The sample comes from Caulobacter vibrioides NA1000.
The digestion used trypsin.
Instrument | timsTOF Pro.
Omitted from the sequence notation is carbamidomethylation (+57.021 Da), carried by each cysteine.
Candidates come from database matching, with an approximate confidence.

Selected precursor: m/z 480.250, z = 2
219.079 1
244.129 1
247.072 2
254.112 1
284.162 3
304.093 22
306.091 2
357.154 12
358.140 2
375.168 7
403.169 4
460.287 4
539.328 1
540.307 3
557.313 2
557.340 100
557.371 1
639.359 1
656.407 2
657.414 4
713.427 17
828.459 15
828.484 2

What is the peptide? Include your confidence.
MDGVPVSVR
Reliability: 99%

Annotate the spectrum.
ion	m/z
y4	460.287
y5	557.340
y6	656.407
y7	713.427
y8	828.459
b2	247.072
b3	304.093
b4	403.169
y5-H2O	539.328
y5-NH3	540.307
a2	219.079
a4	375.168
int(PVS)	284.162